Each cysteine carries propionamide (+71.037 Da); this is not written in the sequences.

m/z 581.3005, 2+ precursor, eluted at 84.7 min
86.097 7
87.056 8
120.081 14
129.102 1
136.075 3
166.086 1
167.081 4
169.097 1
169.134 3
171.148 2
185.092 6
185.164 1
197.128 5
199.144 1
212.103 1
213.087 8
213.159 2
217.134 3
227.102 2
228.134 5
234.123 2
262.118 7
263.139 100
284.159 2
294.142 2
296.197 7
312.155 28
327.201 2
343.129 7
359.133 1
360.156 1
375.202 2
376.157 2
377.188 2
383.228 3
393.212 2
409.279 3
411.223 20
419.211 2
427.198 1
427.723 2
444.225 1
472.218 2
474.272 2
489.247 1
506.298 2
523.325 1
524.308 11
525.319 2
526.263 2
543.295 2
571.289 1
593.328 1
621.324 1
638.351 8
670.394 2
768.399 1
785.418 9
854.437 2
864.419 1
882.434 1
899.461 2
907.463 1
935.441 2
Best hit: DPVVLNFNPF [99%]
Modified residues: none; Mass error: -0.1 ppm; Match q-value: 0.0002; Protein: Carnitine O-palmitoyltransferase 2, mitochondrial (CPT2, Q2KJB7); Residues: 125-134; Organism: Bos taurus; Observed mass: 1160.586 Da
Fragment annotation: y1 at 166.086 | y2 at 263.139 | b2 at 213.087 | b3 at 312.155 | b4 at 411.223 | b5 at 524.308 | b6 at 638.351 | b7 at 785.418 | b8 at 899.461 | y3-NH3 at 360.156 | b3-H2O at 294.142 | b4-H2O at 393.212 | b5-H2O at 506.298 | b6-NH3 at 621.324 | b7-NH3 at 768.399 | b8-NH3 at 882.434 | a2 at 185.092 | a3 at 284.159 | a4 at 383.228 | internal PV-CO at 169.134 | internal VV-CO at 171.148 | internal VL-CO at 185.164 | internal PV at 197.128 | internal VV at 199.144 | internal NP at 212.103 | internal VL at 213.159 | internal LN at 228.134 | internal NF-CO at 234.123 | internal NF at 262.118 | internal PVV at 296.197 | internal VLN at 327.201 | internal LNF at 375.202 | internal PVVL at 409.279 | internal VLNF at 474.272 | internal LNFN at 489.247 | internal PVVLN at 523.325 | internal PVVLNF at 670.394 | imm L/I at 86.097 | imm N at 87.056 | imm F at 120.081

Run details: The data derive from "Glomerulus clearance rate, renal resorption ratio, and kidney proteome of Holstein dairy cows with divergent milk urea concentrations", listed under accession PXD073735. Sample origin: Bos taurus. Sample conditions: strain: German Holstein; material: kidney cortex and medulla; medium: total mixed ration, 15% crude protein. Proteolysis: trypsin. Note that the instrument was Q Exactive HF.